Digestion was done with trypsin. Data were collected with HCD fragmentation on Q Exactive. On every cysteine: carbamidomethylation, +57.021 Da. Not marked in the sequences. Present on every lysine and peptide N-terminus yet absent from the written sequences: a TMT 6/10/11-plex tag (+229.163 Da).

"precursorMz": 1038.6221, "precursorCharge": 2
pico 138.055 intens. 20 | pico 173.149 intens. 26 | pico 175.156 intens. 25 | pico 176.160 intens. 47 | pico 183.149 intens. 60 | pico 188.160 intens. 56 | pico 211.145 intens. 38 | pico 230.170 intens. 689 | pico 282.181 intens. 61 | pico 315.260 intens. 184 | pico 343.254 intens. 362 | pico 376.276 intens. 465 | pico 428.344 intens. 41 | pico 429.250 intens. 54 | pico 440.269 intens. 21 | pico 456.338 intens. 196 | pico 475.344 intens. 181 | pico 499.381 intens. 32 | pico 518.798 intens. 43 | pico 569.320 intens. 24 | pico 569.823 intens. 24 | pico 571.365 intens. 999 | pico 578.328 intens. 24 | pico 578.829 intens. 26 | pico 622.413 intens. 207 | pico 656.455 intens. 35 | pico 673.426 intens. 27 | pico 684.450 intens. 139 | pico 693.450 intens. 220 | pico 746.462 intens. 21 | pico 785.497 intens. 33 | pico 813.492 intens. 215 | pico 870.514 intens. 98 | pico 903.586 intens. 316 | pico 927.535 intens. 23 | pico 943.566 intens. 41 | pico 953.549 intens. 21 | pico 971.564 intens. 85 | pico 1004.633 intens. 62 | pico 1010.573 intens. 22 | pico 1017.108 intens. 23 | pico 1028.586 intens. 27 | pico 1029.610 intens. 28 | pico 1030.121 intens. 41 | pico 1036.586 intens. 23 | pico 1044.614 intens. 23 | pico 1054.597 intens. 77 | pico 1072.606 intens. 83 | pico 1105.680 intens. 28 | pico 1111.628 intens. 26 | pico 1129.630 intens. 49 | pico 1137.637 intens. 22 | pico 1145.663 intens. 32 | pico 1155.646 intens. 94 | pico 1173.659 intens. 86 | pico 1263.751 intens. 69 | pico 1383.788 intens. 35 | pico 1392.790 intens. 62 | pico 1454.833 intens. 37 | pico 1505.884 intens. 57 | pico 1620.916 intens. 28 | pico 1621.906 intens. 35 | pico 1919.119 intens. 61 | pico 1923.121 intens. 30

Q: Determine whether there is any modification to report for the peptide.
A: No modification to report.

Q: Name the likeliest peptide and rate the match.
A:
1. LLDIEGTTTPIAFVK | 99%

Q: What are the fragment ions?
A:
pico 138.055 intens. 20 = n/a | pico 173.149 intens. 26 = n/a | pico 175.156 intens. 25 = n/a | pico 176.160 intens. 47 = n/a | pico 183.149 intens. 60 = int(PI-CO) | pico 188.160 intens. 56 = n/a | pico 211.145 intens. 38 = int(PI) | pico 230.170 intens. 689 = tag ion | pico 282.181 intens. 61 = int(PIA) | pico 315.260 intens. 184 = a1 | pico 343.254 intens. 362 = b1 | pico 376.276 intens. 465 = y1 | pico 428.344 intens. 41 = a2 | pico 429.250 intens. 54 = int(PIAF) | pico 440.269 intens. 21 = n/a | pico 456.338 intens. 196 = b2 | pico 475.344 intens. 181 = y2 | pico 499.381 intens. 32 = n/a | pico 518.798 intens. 43 = n/a | pico 569.320 intens. 24 = n/a | pico 569.823 intens. 24 = n/a | pico 571.365 intens. 999 = b3 | pico 578.328 intens. 24 = n/a | pico 578.829 intens. 26 = n/a | pico 622.413 intens. 207 = y3 | pico 656.455 intens. 35 = a4 | pico 673.426 intens. 27 = n/a | pico 684.450 intens. 139 = b4 | pico 693.450 intens. 220 = y4 | pico 746.462 intens. 21 = n/a | pico 785.497 intens. 33 = a5 | pico 813.492 intens. 215 = b5 | pico 870.514 intens. 98 = b6 | pico 903.586 intens. 316 = y6 | pico 927.535 intens. 23 = n/a | pico 943.566 intens. 41 = a7 | pico 953.549 intens. 21 = b7-H2O | pico 971.564 intens. 85 = b7 | pico 1004.633 intens. 62 = y7 | pico 1010.573 intens. 22 = n/a | pico 1017.108 intens. 23 = n/a | pico 1028.586 intens. 27 = n/a | pico 1029.610 intens. 28 = prec-H2O++ | pico 1030.121 intens. 41 = n/a | pico 1036.586 intens. 23 = n/a | pico 1044.614 intens. 23 = a8 | pico 1054.597 intens. 77 = b8-H2O | pico 1072.606 intens. 83 = b8 | pico 1105.680 intens. 28 = y8 | pico 1111.628 intens. 26 = n/a | pico 1129.630 intens. 49 = n/a | pico 1137.637 intens. 22 = n/a | pico 1145.663 intens. 32 = a9 | pico 1155.646 intens. 94 = b9-H2O | pico 1173.659 intens. 86 = b9 | pico 1263.751 intens. 69 = y10 | pico 1383.788 intens. 35 = b11 | pico 1392.790 intens. 62 = y11 | pico 1454.833 intens. 37 = b12 | pico 1505.884 intens. 57 = y12 | pico 1620.916 intens. 28 = y13 | pico 1621.906 intens. 35 = y13 13C | pico 1919.119 intens. 61 = n/a | pico 1923.121 intens. 30 = n/a

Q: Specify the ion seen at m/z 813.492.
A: The identity of the m/z 813.492 peak is b5: the first 5 residues (LLDIE), charge 1+.